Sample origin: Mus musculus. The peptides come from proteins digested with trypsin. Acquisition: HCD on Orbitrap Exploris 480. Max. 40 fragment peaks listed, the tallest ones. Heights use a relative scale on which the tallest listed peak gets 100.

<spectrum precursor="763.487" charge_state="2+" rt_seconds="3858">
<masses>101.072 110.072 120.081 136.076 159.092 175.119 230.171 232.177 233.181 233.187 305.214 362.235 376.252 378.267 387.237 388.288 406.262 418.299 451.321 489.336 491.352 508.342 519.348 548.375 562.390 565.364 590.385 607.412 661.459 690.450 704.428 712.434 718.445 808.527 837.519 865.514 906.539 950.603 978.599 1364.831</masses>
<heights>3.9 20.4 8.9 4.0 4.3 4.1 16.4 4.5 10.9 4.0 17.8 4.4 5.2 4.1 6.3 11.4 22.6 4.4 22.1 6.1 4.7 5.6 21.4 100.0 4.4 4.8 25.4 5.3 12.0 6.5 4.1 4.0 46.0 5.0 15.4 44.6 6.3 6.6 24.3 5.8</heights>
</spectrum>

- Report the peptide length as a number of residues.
  The peptide is 8 residues long.

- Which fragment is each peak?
  101.072 -> imm(Q), 120.081 -> imm(F), 305.214 -> cleaved tag, 378.267 -> a1, 406.262 -> b1, 451.321 -> y1, 491.352 -> a2, 519.348 -> b2, 548.375 -> y2, 562.390 -> a3, 590.385 -> b3, 661.459 -> y3, 690.450 -> a4, 718.445 -> b4, 808.527 -> y4, 837.519 -> a5, 865.514 -> b5, 950.603 -> a6, 978.599 -> b6

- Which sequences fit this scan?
  (tmtpro)-TLAQFLPK(tmtpro) - 99%

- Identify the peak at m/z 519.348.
  m/z 519.348 is labelled b2, which refers to the first 2 residues (TL), charge 1+.

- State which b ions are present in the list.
  b1, b2, b3, b4, b5 and b6.